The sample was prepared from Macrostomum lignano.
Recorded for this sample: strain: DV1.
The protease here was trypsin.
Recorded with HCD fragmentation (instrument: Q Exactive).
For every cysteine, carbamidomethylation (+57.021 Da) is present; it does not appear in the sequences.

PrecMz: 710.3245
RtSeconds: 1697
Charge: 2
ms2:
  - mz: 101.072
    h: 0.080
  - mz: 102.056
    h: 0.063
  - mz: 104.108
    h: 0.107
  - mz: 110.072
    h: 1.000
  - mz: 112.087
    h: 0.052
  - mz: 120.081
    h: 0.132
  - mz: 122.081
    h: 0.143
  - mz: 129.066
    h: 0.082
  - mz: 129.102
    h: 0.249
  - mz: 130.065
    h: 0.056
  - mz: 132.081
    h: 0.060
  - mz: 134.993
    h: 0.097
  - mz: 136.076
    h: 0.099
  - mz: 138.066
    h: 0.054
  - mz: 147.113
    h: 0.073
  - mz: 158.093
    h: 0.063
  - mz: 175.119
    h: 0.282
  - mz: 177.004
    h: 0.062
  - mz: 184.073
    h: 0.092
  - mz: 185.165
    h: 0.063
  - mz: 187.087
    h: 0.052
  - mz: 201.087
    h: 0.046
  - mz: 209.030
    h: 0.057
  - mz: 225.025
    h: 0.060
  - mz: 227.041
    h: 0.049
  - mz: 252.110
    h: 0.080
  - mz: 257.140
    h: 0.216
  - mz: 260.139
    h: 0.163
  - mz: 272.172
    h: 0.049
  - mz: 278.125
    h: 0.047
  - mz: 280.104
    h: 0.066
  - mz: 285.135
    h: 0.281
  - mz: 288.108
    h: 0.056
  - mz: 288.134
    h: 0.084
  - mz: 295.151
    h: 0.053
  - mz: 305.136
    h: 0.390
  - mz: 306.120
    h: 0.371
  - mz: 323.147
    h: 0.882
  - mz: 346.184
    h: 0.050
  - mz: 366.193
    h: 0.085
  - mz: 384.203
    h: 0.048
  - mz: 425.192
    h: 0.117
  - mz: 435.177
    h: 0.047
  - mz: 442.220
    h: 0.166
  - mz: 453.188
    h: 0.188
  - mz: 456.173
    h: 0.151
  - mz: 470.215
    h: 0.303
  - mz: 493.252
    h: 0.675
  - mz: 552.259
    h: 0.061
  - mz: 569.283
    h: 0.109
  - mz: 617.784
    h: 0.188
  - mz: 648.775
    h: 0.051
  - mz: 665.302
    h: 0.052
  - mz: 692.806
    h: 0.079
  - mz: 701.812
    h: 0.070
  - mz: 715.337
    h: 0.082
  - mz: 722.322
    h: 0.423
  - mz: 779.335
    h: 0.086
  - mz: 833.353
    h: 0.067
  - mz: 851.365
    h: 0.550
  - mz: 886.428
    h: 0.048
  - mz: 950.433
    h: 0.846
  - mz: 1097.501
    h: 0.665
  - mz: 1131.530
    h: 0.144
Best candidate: ANHFVEGGDFGNR
Confidence: 0.99
Modifications: none
Molecular formula: C61H86N20O20
Precursor mass error: +1.2 ppm
Intensity explained: 74%
Neutral mass: 1418.634 Da
Residues the ladder does not order: A1-N2, G8-D9, G11-N12
Fragment assignments:
| m/z | ion |
|---|---|
| 102.056 | E immonium |
| 110.072 | H immonium |
| 112.087 | R-NH3 immonium |
| 120.081 | F immonium |
| 158.093 | a2 |
| 175.119 | y1 |
| 252.110 | int NH |
| 257.140 | int HF-CO |
| 285.135 | int HF |
| 295.151 | a3 |
| 305.136 | b3-H2O |
| 306.120 | b3-NH3 |
| 323.147 | b3 |
| 346.184 | y3 |
| 384.203 | int HFV |
| 442.220 | a4 |
| 453.188 | b4-NH3 |
| 470.215 | b4 |
| 493.252 | y4 |
| 552.259 | b5-NH3 |
| 569.283 | b5 |
| 617.784 | y11++ |
| 665.302 | y6 |
| 701.812 | precursor-NH3++ |
| 722.322 | y7 |
| 833.353 | y8-H2O |
| 851.365 | y8 |
| 950.433 | y9 |
| 1097.501 | y10 |